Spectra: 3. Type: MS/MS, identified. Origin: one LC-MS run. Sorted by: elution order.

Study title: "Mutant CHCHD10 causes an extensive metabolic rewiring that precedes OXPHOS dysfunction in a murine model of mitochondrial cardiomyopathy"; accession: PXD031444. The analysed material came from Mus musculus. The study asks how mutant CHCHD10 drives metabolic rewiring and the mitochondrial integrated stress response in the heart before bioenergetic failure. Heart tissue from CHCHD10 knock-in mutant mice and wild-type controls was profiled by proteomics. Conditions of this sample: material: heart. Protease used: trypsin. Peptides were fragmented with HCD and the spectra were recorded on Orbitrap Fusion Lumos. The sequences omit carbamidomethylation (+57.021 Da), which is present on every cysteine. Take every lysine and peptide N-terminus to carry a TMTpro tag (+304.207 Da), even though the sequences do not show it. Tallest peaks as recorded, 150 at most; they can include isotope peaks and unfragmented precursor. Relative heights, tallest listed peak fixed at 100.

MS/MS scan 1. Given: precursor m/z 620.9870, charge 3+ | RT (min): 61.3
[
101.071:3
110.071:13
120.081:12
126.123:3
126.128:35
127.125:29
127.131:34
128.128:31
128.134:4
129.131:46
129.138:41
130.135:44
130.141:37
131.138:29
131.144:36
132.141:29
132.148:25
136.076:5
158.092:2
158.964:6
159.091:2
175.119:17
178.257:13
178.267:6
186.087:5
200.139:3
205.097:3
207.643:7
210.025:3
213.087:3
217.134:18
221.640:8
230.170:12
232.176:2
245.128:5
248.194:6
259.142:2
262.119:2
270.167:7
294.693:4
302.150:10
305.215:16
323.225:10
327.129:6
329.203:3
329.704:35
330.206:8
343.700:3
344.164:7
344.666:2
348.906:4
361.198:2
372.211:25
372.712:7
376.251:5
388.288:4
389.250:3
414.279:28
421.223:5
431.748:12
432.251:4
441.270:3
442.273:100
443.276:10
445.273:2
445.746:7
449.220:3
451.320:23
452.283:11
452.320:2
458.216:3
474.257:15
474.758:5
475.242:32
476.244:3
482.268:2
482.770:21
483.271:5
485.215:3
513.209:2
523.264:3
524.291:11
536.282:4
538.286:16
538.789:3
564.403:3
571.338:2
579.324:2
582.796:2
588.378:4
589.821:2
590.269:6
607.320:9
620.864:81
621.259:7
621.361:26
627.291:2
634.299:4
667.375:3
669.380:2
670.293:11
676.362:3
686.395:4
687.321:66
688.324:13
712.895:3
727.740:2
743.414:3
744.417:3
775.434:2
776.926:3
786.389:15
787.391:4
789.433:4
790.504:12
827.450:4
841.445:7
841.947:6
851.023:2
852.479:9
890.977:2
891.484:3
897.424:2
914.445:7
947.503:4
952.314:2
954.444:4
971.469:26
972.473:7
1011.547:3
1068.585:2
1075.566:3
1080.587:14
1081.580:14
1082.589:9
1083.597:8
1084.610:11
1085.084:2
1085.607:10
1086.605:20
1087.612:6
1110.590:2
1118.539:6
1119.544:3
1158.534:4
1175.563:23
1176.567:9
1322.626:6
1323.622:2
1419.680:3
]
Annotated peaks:
175.119 → y1
361.198 → y2
475.242 → y3
590.269 → y4
687.321 → y5
344.164 → y5^2
786.389 → y6
914.445 → y7
971.469 → y8
1118.539 → y9
1175.563 → y10
1322.626 → y11
1419.680 → y12
442.273 → b1
221.640 → b1^2
270.167 → b2^2
686.395 → b3
343.700 → b3^2
743.414 → b4
372.211 → b4^2
445.746 → b5^2
947.503 → b6
474.257 → b6^2
1075.566 → b7
538.286 → b7^2
158.092 → y1-NH3
458.216 → y3-NH3
670.293 → y5-NH3
897.424 → y7-NH3
954.444 → y8-NH3
1158.534 → y10-NH3
414.279 → a1
186.087 → int GQ
205.097 → int FG
213.087 → int PD
217.134 → int PF-CO
245.128 → int PF
262.119 → int GFG
302.150 → int PFG
327.129 → int PDN
449.220 → int PFGF
513.209 → int PDNW
634.299 → int PFGFGQ
101.071 → imm Q
110.071 → imm H
120.081 → imm F
159.091 → imm W
305.215 → tag ion
126.123 → tag reporter
126.128 → tag reporter
127.125 → tag reporter
127.131 → tag reporter
128.128 → tag reporter
128.134 → tag reporter
129.131 → tag reporter
129.138 → tag reporter
130.135 → tag reporter
130.141 → tag reporter
131.138 → tag reporter
131.144 → tag reporter
132.141 → tag reporter
132.148 → tag reporter
344.666 → y5^2 M+1
372.712 → b4^2 M+1
443.276 → b1 M+1
474.758 → b6^2 M+1
476.244 → y3 M+1
538.789 → b7^2 M+1
688.324 → y5 M+1
744.417 → b4 M+1
787.391 → y6 M+1
972.473 → y8 M+1
1119.544 → y9 M+1
1176.567 → y10 M+1
1323.622 → y11 M+1
Suggested sequence: HPFGFGQVPDNWR (prob. 0.99)
Error: -0.0 ppm | Residues whose order the peaks leave open: none

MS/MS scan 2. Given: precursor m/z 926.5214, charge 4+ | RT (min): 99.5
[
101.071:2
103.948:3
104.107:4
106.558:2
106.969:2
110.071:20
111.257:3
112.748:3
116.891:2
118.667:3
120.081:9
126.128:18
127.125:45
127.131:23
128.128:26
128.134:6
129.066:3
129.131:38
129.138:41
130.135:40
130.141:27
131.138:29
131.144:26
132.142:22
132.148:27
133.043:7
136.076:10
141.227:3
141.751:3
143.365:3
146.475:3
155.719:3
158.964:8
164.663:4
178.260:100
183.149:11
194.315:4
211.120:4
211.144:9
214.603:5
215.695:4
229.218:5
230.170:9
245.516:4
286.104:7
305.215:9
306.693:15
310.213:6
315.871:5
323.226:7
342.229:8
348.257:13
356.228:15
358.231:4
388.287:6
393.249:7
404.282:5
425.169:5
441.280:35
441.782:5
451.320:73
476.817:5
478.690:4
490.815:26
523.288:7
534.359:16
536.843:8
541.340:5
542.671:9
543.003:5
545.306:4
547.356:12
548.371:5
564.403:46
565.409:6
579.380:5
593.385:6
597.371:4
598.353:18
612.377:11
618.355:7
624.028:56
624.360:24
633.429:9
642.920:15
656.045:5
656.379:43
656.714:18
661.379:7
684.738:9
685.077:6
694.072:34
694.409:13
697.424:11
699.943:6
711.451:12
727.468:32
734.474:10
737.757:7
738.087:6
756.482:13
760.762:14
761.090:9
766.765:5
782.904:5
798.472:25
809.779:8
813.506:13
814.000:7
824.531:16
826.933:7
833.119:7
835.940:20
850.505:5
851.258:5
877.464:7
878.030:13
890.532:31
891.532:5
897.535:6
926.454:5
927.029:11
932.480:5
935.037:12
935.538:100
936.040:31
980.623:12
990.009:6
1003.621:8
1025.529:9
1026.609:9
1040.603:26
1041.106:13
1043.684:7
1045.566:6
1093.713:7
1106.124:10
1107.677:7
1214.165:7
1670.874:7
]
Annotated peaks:
451.320 → y1
564.403 → y2
727.468 → y3
890.532 → y4
1003.621 → y5
536.843 → b4^2
358.231 → b4^3
593.385 → b5^2
642.920 → b6^2
699.943 → b7^2
756.482 → b8^2
813.506 → b9^2
542.671 → b9^3
878.030 → b10^2
935.538 → b11^2
624.028 → b11^3
656.379 → b12^3
1040.603 → b13^2
694.072 → b13^3
1106.124 → b14^2
737.757 → b14^3
766.765 → b15^3
1214.165 → b16^2
809.779 → b16^3
183.149 → int PL-CO
211.144 → int PL
110.071 → imm H
133.043 → imm C(cam)
136.076 → imm Y
305.215 → tag ion
126.128 → tag reporter
127.125 → tag reporter
127.131 → tag reporter
128.128 → tag reporter
128.134 → tag reporter
129.131 → tag reporter
129.138 → tag reporter
130.135 → tag reporter
130.141 → tag reporter
131.138 → tag reporter
131.144 → tag reporter
132.142 → tag reporter
132.148 → tag reporter
543.003 → b9^3 M+1
565.409 → y2 M+1
624.360 → b11^3 M+1
656.714 → b12^3 M+1
694.409 → b13^3 M+1
738.087 → b14^3 M+1
891.532 → y4 M+1
936.040 → b11^2 M+1
1041.106 → b13^2 M+1
Suggested sequence: KTPHLVNLNEDPLMSECLLYYIK (prob. 0.99)
Error: +5.9 ppm | Residues whose order the peaks leave open: K1-H4, C17-L18

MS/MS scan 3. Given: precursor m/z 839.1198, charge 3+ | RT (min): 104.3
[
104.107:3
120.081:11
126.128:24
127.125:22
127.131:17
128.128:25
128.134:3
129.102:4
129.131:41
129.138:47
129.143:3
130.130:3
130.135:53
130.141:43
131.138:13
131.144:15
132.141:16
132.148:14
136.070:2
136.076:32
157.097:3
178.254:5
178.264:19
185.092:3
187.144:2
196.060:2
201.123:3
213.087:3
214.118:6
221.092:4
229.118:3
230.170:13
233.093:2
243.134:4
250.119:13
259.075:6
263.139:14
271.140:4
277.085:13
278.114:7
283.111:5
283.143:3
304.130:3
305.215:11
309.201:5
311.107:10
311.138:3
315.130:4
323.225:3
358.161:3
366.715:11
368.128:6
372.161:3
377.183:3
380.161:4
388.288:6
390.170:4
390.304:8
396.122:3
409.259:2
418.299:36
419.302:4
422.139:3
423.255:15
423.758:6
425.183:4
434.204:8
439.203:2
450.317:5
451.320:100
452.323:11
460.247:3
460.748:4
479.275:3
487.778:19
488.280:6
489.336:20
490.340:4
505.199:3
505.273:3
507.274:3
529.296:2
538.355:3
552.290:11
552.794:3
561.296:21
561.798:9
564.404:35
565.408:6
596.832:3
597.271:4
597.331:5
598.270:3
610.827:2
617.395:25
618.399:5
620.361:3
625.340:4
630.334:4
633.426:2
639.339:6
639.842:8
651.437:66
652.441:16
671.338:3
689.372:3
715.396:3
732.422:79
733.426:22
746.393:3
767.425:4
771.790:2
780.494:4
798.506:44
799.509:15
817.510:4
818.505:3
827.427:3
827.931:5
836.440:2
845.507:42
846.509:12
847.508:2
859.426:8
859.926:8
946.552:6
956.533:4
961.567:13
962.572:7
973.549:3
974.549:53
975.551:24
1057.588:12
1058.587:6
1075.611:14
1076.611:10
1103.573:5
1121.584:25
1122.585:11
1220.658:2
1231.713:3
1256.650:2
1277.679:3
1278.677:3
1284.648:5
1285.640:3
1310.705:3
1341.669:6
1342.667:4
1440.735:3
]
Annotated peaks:
451.320 → y1
564.404 → y2
651.437 → y3
798.506 → y4
961.567 → y5
1075.611 → y6
418.299 → b1
489.336 → b2
617.395 → b3
732.422 → b4
845.507 → b5
974.549 → b6
1121.584 → b7
1284.648 → b8
1341.669 → b9
1440.735 → b10
633.426 → y3-H2O
780.494 → y4-H2O
689.372 → y9-NH3^2
715.396 → b4-NH3
956.533 → b6-H2O
1057.588 → b7-CH4SO
1103.573 → b7-H2O
1277.679 → b9-CH4SO
390.304 → a1
817.510 → a5
946.552 → a6
1256.650 → a8
129.102 → int GV-CO
157.097 → int GV
201.123 → int SI
214.118 → int VN
221.092 → int YG
229.118 → int DL
243.134 → int LE
250.119 → int NY-CO
259.075 → int EM[Oxidation]-H2O
271.140 → int GVN
277.085 → int EM[Oxidation]
278.114 → int NY
283.111 → int M[Oxidation]Y-CO
283.143 → int YF-CO
311.107 → int M[Oxidation]Y
311.138 → int YF
315.130 → int AQD
358.161 → int DLE
368.128 → int M[Oxidation]YG
372.161 → int LEM[Oxidation]-H2O
377.183 → int VNY
390.170 → int LEM[Oxidation]
425.183 → int NYF
434.204 → int YGVN
505.199 → int DLEM[Oxidation]
120.081 → imm F
136.076 → imm Y
305.215 → tag ion
126.128 → tag reporter
127.125 → tag reporter
127.131 → tag reporter
128.128 → tag reporter
128.134 → tag reporter
129.131 → tag reporter
129.138 → tag reporter
129.143 → tag reporter
130.130 → tag reporter
130.135 → tag reporter
130.141 → tag reporter
131.138 → tag reporter
131.144 → tag reporter
132.141 → tag reporter
132.148 → tag reporter
419.302 → b1 M+1
452.323 → y1 M+1
490.340 → b2 M+1
565.408 → y2 M+1
618.399 → b3 M+1
652.441 → y3 M+1
733.426 → b4 M+1
799.509 → y4 M+1
846.509 → b5 M+1
847.508 → b5 M+2
962.572 → y5 M+1
975.551 → b6 M+1
1058.587 → b7-CH4SO M+1
1076.611 → y6 M+1
1122.585 → b7 M+1
1278.677 → b9-CH4SO M+1
1342.667 → b9 M+1
Suggested sequence: IAQDLEM[Oxidation]YGVNYFSIK (prob. 0.99)
Error: +2.0 ppm | Residues whose order the peaks leave open: none